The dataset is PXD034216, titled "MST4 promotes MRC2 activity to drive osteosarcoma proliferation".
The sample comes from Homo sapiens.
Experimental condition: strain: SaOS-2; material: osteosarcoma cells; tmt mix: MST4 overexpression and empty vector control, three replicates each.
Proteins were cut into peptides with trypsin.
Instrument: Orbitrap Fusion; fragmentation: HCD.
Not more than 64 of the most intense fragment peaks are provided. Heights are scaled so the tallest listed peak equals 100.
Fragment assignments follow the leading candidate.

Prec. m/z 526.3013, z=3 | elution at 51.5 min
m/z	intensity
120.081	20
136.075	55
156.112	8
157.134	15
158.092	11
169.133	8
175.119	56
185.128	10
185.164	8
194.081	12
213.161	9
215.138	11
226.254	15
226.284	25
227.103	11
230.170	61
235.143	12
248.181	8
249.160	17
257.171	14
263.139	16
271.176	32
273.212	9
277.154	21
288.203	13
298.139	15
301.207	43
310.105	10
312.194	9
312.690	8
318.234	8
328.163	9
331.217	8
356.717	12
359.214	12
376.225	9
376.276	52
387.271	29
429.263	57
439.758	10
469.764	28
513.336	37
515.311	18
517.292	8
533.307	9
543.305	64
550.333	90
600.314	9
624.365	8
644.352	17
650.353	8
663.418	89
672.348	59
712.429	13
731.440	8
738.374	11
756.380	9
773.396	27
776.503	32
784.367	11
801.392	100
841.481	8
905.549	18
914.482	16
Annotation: 136.075 = imm. Y | 158.092 = y1-NH3 | 175.119 = y1 | 185.164 = internal VL-CO | 213.161 = internal VL | 230.170 = cleaved tag | 235.143 = internal YV-CO | 249.160 = internal LY-CO | 263.139 = internal YV | 271.176 = y2-NH3 | 273.212 = a1 | 277.154 = internal LY | 288.203 = y2 | 301.207 = b1 | 376.225 = internal LYV | 387.271 = y3 | 429.263 = b2 | 515.311 = a3 | 533.307 = y4-NH3 | 543.305 = b3 | 550.333 = y4 | 644.352 = a4 | 663.418 = y5 | 672.348 = b4 | 773.396 = a5 | 776.503 = y6 | 784.367 = b5-NH3 | 801.392 = b5 | 905.549 = y7 | 914.482 = b6
What it could be:
* [TMT6plex]-AQNEEILYVLR (near certain, 99%)
Calculated mass: 1575.8823 Da
Precursor mass error: -0.2 ppm
Intensity explained: 69%
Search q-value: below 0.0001
Order not fixed by the main ion series: none